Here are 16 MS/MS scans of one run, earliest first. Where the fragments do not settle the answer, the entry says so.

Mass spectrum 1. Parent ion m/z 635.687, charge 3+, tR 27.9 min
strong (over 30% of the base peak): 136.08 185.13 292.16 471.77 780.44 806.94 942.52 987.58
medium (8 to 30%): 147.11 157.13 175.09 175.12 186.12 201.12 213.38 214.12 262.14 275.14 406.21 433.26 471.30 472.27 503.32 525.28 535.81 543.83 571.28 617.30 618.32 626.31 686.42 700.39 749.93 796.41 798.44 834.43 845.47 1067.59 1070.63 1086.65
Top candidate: YKNVETVKPGGLDLKDK via the M+1 peak [very strong]
Bond coverage: 9 of 16
From protein: Small ribosomal subunit protein uS5 (rpsE, A0A1H4NCK1)
Observed mass: 1904.039 Da (M+1 peak)
Peak annotations: 136.08 -> Y immonium, 147.11 -> y1, 186.12 -> internal NV-CO, 201.12 -> internal TV, 214.12 -> internal NV, 262.14 -> y2, 275.14 -> b2-NH3, 292.16 -> b2, 406.21 -> b3, 471.77 -> y9(2+), 503.32 -> y4, 535.81 -> y10(2+), 617.30 -> b5-NH3, 700.39 -> y13(2+), 749.93 -> y14(2+), 798.44 -> y15-NH3(2+), 806.94 -> y15(2+), 834.43 -> b7, 845.47 -> y8, 942.52 -> y9, 1070.63 -> y10

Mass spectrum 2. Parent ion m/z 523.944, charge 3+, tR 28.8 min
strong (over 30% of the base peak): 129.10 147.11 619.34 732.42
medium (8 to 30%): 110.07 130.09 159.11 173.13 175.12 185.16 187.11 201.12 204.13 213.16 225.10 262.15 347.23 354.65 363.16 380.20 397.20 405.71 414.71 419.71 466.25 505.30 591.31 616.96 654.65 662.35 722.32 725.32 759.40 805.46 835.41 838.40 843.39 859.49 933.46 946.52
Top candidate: HKNTQ(deam)DLLNSATVK [weak]; HKN(deam)TQDLLNSATVK [weak]
Localization is not certain.
Observed mass: 1568.810 Da
Peak annotations for the leading candidate: 110.07 -> H immonium, 129.10 -> y1-H2O, 130.09 -> y1-NH3, 147.11 -> y1, 201.12 -> y4-NH3(2+), 347.23 -> y3, 354.65 -> b6-NH3(2+), 363.16 -> b6(2+), 380.20 -> b3, 419.71 -> b7(2+), 505.30 -> y5, 619.34 -> y6, 725.32 -> b6, 732.42 -> y7, 838.40 -> b7

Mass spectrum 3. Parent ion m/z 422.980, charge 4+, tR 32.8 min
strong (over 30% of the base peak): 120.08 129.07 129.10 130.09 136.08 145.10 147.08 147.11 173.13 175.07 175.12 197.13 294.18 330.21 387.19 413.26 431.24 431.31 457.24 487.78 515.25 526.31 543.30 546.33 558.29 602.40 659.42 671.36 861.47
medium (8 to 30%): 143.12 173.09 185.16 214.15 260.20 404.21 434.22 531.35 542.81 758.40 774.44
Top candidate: TGIDQAQISDLDKKR via the M+1 peak [very strong]
Bond coverage: 9 of 14
Observed mass: 1687.891 Da (M+1 peak)
Peak annotations: 175.12 -> y1, 330.21 -> y5(2+), 387.19 -> b4, 431.24 -> y7(2+), 431.31 -> y3, 487.78 -> y8(2+), 515.25 -> b5, 542.81 -> y9-H2O(2+), 543.30 -> y9-NH3(2+), 546.33 -> y4, 659.42 -> y5, 774.44 -> y6, 861.47 -> y7

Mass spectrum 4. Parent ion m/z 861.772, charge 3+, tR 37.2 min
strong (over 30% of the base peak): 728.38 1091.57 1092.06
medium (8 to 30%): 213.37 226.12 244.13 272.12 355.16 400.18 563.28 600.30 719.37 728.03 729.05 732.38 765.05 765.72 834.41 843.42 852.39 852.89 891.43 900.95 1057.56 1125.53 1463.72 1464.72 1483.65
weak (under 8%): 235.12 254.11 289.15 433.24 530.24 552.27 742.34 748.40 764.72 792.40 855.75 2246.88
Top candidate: N(deam)GVQPGNISLHPAGIPHGPHPGAAER via the M+2 peak [strong]
Bond coverage: 8 of 25
Observed mass: 2582.294 Da (M+2 peak)
Peak annotations: 226.12 -> internal PAG, 244.13 -> a3, 254.11 -> b3-H2O, 272.12 -> b3, 400.18 -> b4, 563.28 -> y11(2+), 600.30 -> y6, 719.37 -> y7-H2O, 732.38 -> y15(2+), 792.40 -> y16-NH3(2+), 834.41 -> y8, 891.43 -> y9, 900.95 -> y18(2+), 1091.57 -> y22(2+), 1092.06 -> y22(2+) M+1, 1125.53 -> y11, 1463.72 -> y15, 1464.72 -> y15 M+1

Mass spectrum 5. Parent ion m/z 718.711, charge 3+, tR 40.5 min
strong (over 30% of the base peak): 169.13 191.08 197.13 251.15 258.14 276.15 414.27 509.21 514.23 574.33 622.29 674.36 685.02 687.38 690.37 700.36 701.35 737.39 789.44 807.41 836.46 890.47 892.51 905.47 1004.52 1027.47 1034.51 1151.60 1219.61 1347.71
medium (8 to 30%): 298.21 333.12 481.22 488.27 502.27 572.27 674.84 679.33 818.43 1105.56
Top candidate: GGQEHLGKPVFNTVTE(me)AVEK [strong]
Bond coverage: 9 of 19
From protein: Succinate--CoA ligase [ADP-forming] subunit alpha (sucD, A0A1H4RTW8)
Observed mass: 2153.111 Da
Peak annotations: 169.13 -> internal PV-CO, 197.13 -> internal PV, 251.15 -> internal HL, 258.14 -> y2-H2O, 276.15 -> y2, 481.22 -> a5, 502.27 -> b10(2+), 509.21 -> b5, 622.29 -> b6, 674.36 -> y12(2+), 690.37 -> y6, 789.44 -> y7, 807.41 -> b8, 890.47 -> y8, 1004.52 -> y9, 1151.60 -> y10, 1347.71 -> y12

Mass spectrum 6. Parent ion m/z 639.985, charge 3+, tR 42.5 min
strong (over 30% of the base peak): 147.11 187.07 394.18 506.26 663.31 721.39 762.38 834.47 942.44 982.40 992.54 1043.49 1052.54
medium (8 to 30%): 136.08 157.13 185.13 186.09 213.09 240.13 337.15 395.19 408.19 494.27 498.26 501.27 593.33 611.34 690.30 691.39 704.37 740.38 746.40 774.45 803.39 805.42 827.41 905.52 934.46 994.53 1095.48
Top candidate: NFKGSEVITN(deam)SELSTYK [very strong]
Bond coverage: 9 of 16
From protein: Large ribosomal subunit protein uL4 (rplD, A0A1H4N940)
Observed mass: 1916.933 Da
Peak annotations: 136.08 -> Y immonium, 147.11 -> y1, 498.26 -> y4, 593.33 -> y5-H2O, 611.34 -> y5, 663.31 -> b6, 740.38 -> y6, 762.38 -> b7, 827.41 -> y7, 942.44 -> y8, 1043.49 -> y9

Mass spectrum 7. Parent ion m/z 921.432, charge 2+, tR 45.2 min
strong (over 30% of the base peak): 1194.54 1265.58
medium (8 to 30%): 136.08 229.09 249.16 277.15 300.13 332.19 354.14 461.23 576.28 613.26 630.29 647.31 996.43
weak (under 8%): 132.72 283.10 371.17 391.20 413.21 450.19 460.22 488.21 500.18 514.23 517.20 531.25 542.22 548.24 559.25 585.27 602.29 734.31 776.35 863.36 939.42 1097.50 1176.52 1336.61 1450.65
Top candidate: YLNNAAPTGYEWEGQK via the M+1 peak [very strong]
Bond coverage: 12 of 15
Observed mass: 1840.849 Da (M+1 peak)
Peak annotations: 136.08 -> Y immonium, 229.09 -> internal NN, 249.16 -> a2, 277.15 -> b2, 300.13 -> internal NNA, 332.19 -> y3, 371.17 -> internal NNAA, 391.20 -> b3, 413.21 -> internal LNNA, 461.23 -> y4, 488.21 -> b4-NH3, 559.25 -> b5-NH3, 576.28 -> b5, 630.29 -> b6-NH3, 647.31 -> b6, 734.31 -> internal PTGYEW, 776.35 -> y6, 939.42 -> y7, 996.43 -> y8, 1097.50 -> y9, 1176.52 -> b11-H2O, 1194.54 -> b11, 1265.58 -> y11, 1336.61 -> y12, 1450.65 -> y13

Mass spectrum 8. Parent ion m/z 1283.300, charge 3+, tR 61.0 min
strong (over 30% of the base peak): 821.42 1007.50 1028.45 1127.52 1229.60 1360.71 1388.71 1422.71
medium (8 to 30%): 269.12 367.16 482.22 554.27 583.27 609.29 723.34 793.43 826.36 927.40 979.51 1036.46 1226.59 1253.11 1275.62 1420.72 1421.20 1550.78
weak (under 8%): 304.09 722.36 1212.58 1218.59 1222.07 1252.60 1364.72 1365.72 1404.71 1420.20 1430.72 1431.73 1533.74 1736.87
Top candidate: GRPNEPAVWPNGLPGPDIENGQQPVVVTTNETGYDK via the M+2 peak [strong]
Bond coverage: 16 of 35
Observed mass: 3846.878 Da (M+2 peak)
Peak annotations: 269.12 -> b5-NH3(2+), 367.16 -> internal PGPD, 482.22 -> y4, 554.27 -> b5, 583.27 -> y5, 722.36 -> b7, 793.43 -> a8, 821.42 -> b8, 826.36 -> y7, 927.40 -> y8, 979.51 -> a9, 1007.50 -> b9, 1028.45 -> y9, 1127.52 -> y10, 1212.58 -> b23(2+), 1218.59 -> b11, 1226.59 -> y11, 1229.60 -> y23(2+), 1252.60 -> b24-NH3(2+), 1253.11 -> b24-NH3(2+) M+1, 1275.62 -> b12, 1360.71 -> a13, 1388.71 -> b13, 1404.71 -> y13-H2O, 1420.20 -> y27(2+), 1422.71 -> y13, 1533.74 -> y14-NH3, 1550.78 -> y14, 1736.87 -> b17-H2O

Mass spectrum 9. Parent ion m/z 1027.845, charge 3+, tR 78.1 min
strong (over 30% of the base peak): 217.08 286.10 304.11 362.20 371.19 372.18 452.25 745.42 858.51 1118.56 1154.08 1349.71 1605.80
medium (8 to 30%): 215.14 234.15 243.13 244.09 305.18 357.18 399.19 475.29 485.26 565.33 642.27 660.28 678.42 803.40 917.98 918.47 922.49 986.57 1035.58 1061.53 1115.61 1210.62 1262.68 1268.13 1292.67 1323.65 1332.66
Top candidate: TDSIQDLANATDTKPTDQELEDLIFASK via the M+2 peak [very strong]
Bond coverage: 17 of 27
Observed mass: 3080.513 Da (M+2 peak)
Peak annotations: 215.14 -> internal EL-CO, 217.08 -> b2, 234.15 -> y2, 243.13 -> internal EL, 244.09 -> internal QD, 286.10 -> b3-H2O, 304.11 -> b3, 305.18 -> y3, 357.18 -> internal IQD, 371.19 -> internal QEL, 372.18 -> internal ELE, 399.19 -> b4-H2O, 452.25 -> y4, 565.33 -> y5, 642.27 -> b6-H2O, 660.28 -> b6, 678.42 -> y6, 803.40 -> y14(2+), 917.98 -> y16(2+), 918.47 -> y16(2+) M+1, 922.49 -> y8, 1035.58 -> y9, 1061.53 -> y19(2+), 1118.56 -> y20(2+), 1154.08 -> y21(2+), 1210.62 -> y22(2+), 1268.13 -> y23(2+), 1292.67 -> y11, 1323.65 -> y24-NH3(2+), 1605.80 -> y14

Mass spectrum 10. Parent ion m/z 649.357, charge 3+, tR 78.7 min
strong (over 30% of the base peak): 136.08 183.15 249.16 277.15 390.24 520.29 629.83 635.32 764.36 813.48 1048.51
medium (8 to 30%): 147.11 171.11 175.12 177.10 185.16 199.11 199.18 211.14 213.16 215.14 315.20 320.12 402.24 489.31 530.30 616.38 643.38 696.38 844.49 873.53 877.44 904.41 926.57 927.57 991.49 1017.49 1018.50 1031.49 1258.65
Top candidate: LYLVPTPIGNLEDMTLR via the M+1 peak [very strong]
Bond coverage: 11 of 16
From protein: Ribosomal RNA small subunit methyltransferase I (rsmI, A0ABY0UY21)
Observed mass: 1945.049 Da (M+1 peak)
Peak annotations: 136.08 -> Y immonium, 171.11 -> internal IG, 175.12 -> y1, 183.15 -> internal PI-CO, 185.16 -> internal LV-CO, 199.11 -> internal PT, 211.14 -> internal PI, 213.16 -> internal LV, 215.14 -> internal TL, 249.16 -> a2, 277.15 -> b2, 390.24 -> b3, 489.31 -> b4, 520.29 -> y4, 629.83 -> y11(2+), 635.32 -> y5, 764.36 -> y6, 877.44 -> y7, 991.49 -> y8, 1031.49 -> y9-NH3, 1048.51 -> y9, 1258.65 -> y11

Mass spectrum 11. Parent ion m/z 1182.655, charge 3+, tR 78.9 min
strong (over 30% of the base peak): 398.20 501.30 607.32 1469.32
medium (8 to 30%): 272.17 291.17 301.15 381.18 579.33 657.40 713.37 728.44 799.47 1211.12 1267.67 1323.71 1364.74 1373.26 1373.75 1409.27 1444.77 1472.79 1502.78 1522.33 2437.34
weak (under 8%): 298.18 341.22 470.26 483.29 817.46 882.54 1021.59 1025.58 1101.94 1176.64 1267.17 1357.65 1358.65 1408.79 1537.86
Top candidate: IQVEHPITEQVIDYDLIREQILVAAGVPISGK via the M+2 peak [strong]
Bond coverage: 14 of 31
Observed mass: 3544.943 Da (M+2 peak)
Peak annotations: 291.17 -> y3, 298.18 -> internal PIS, 341.22 -> b3, 470.26 -> b4, 483.29 -> y5-H2O, 501.30 -> y5, 579.33 -> a5, 607.32 -> b5, 657.40 -> y7, 728.44 -> y8, 799.47 -> y9, 817.46 -> b7, 882.54 -> y17(2+), 1021.59 -> y19(2+), 1267.17 -> b21(2+), 1267.67 -> b21(2+) M+1, 1323.71 -> b22(2+), 1364.74 -> b23-NH3(2+), 1373.26 -> b23(2+), 1373.75 -> b23(2+) M+1, 1469.32 -> y27(2+), 1472.79 -> b26(2+), 1502.78 -> b13, 1522.33 -> b27(2+), 1537.86 -> y28(2+)

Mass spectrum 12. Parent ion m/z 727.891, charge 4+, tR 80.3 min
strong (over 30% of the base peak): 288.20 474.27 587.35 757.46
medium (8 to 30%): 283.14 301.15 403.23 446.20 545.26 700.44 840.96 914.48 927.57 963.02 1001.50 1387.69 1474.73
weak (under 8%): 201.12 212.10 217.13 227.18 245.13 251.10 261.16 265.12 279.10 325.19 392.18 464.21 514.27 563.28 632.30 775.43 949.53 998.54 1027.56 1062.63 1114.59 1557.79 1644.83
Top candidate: AGATYVSPFIGRLDDISTDGLGLIADIR via the M+2 peak [strong]
Bond coverage: 10 of 27
Observed mass: 2907.535 Da (M+2 peak)
Peak annotations: 201.12 -> internal IS, 217.13 -> internal PF-CO, 227.18 -> internal LI, 245.13 -> internal PF, 265.12 -> internal TY, 283.14 -> b4-H2O, 288.20 -> y2, 301.15 -> b4, 403.23 -> y3, 446.20 -> b5-H2O, 464.21 -> b5, 474.27 -> y4, 563.28 -> b6, 587.35 -> y5, 632.30 -> b7-H2O, 700.44 -> y6, 757.46 -> y7, 927.57 -> y9, 998.54 -> y19-NH3(2+)

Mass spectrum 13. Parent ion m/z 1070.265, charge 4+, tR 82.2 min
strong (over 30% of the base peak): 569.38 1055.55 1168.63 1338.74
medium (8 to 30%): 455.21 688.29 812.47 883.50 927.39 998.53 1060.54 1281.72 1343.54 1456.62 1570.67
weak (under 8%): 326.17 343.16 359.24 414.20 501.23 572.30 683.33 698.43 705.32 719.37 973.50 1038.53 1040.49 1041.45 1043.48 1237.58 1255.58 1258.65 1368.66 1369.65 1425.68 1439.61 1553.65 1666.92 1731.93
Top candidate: VENASGFSDYSEGLNPDIELDEDITNLGILGDANEPLLAR via the M+2 peak [moderate]; VENASGFSDYSEGLNPDIELDEDITN(deam)LGILGDANEPLLAR via the M+1 peak [very weak]
The extra dalton could be deamidation or an isotope peak.
Observed mass: 4277.031 Da (M+2 peak)
Peak annotations for the leading candidate: 326.17 -> internal PDI, 343.16 -> b3, 359.24 -> y3, 414.20 -> b4, 455.21 -> internal PDIE, 501.23 -> b5, 569.38 -> y5, 683.33 -> internal PDIELD, 688.29 -> b7-NH3, 698.43 -> y6, 705.32 -> b7, 883.50 -> y8, 998.53 -> y9, 1038.53 -> y10-NH3, 1055.55 -> y10, 1168.63 -> y11, 1281.72 -> y12, 1338.74 -> y13, 1343.54 -> b13, 1456.62 -> b14, 1553.65 -> b15-NH3, 1570.67 -> b15, 1666.92 -> y16

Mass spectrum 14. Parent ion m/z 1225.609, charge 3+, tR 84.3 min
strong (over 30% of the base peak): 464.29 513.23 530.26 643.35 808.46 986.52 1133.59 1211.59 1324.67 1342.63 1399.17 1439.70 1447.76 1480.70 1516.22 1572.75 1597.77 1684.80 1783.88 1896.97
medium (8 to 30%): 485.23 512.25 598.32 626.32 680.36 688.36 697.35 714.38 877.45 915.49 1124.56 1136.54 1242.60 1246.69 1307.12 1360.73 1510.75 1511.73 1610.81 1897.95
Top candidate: AASSNVLAYLAENVENMIVSSADLSNSDKTDGFLK via the M+1 peak [very strong]
Bond coverage: 19 of 34
From protein: transketolase (CJ263_16815, A0A223V8W3)
Observed mass: 3673.805 Da (M+1 peak)
Peak annotations: 464.29 -> y4, 512.25 -> b6-H2O, 513.23 -> b6-NH3, 530.26 -> b6, 626.32 -> b7-NH3, 643.35 -> b7, 680.36 -> y6, 697.35 -> b8-NH3, 714.38 -> b8, 808.46 -> y7, 877.45 -> b9, 1124.56 -> y10, 1211.59 -> y11, 1242.60 -> y23(2+), 1307.12 -> y24(2+), 1324.67 -> y12, 1342.63 -> y25(2+), 1399.17 -> y26(2+), 1439.70 -> y13, 1480.70 -> y27(2+), 1510.75 -> y14, 1516.22 -> y28(2+), 1572.75 -> y29(2+), 1597.77 -> y15, 1684.80 -> y16, 1783.88 -> y17, 1896.97 -> y18

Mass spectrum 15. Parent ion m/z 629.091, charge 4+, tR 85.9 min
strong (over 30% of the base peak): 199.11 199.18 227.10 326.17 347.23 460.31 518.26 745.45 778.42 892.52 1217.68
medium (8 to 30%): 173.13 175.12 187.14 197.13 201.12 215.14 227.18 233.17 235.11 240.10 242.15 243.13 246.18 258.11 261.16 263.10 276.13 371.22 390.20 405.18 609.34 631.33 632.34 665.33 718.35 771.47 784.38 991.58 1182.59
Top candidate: FLEQLFFQEIPEVFDGLITVK via the M+1 peak [very strong]
Bond coverage: 12 of 20
From protein: Transcription termination/antitermination protein NusA (nusA, A0A1H4MUA6)
Observed mass: 2512.335 Da (M+1 peak)
Peak annotations: 173.13 -> internal TV-CO, 187.14 -> internal IT-CO, 197.13 -> internal IT-H2O, 199.11 -> internal PE-CO, 199.18 -> internal LI-CO, 201.12 -> internal TV, 215.14 -> internal IT, 227.10 -> internal PE, 227.18 -> internal LI, 233.17 -> a2, 235.11 -> internal FD-CO, 240.10 -> internal EQ-H2O, 242.15 -> internal QL, 243.13 -> internal LE, 246.18 -> y2, 258.11 -> internal EQ, 261.16 -> b2, 263.10 -> internal FD, 276.13 -> internal FQ, 326.17 -> internal PEV, 347.23 -> y3, 390.20 -> b3, 405.18 -> internal FQE, 460.31 -> y4, 518.26 -> b4, 609.34 -> y11(2+), 745.45 -> y7, 778.42 -> b6, 892.52 -> y8, 991.58 -> y9, 1182.59 -> b9, 1217.68 -> y11

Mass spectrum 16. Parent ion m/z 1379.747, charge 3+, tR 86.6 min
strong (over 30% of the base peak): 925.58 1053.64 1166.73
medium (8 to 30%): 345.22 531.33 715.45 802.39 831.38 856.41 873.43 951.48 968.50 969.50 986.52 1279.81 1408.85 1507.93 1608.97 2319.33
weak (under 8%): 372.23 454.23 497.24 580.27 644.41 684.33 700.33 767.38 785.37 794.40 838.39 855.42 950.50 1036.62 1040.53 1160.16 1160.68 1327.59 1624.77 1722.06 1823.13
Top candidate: TTDVTGNIALPAGVEM(ox)VMPGDNLTITVELIQPIALSVGLR via the M+2 peak [very weak]; TTDVTGNIALPSGVEMVMPGDNLTITVELIQPIALSVGLR via the M+2 peak [very weak]; TTDVTGNIALPAGVEMVM(ox)PGDNLTITVELIQPIALSVGLR via the M+2 peak [very weak]
Observed mass: 4136.219 Da (M+2 peak)
Peak annotations for the leading candidate: 345.22 -> y3, 454.23 -> internal PAGVE, 497.24 -> internal PGDNL, 531.33 -> y5, 644.41 -> y6, 715.45 -> y7, 785.37 -> b8-NH3, 802.39 -> b8, 855.42 -> b9-H2O, 856.41 -> b9-NH3, 873.43 -> b9, 925.58 -> y9, 968.50 -> b10-H2O, 969.50 -> b10-NH3, 986.52 -> b10, 1036.62 -> y10-NH3, 1053.64 -> y10, 1166.73 -> y11, 1279.81 -> y12, 1408.85 -> y13, 1507.93 -> y14, 1608.97 -> y15, 1722.06 -> y16, 2319.33 -> y22

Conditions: Origin (species): Maribacter sp. MAR_2009_72. Cells pelleted, bead-beating lysis, short SDS-PAGE run, in-gel trypsin digestion, C18 desalting; EASY-nLC 1200 with self-packed C18 column, 85 min gradient, Q Exactive HF data-dependent top 15 acquisition, label-free quantification. Sample conditions: strain: MAR_2009_72 (DSM 29384); material: cells; medium: HaHa_100V with 0.3 g/L casamino acids; treatment: galactose; dose: 2 g/L; time: harvest at OD600 0.25. Protease: trypsin. Fragment spectra were generated by HCD and measured on Q Exactive HF.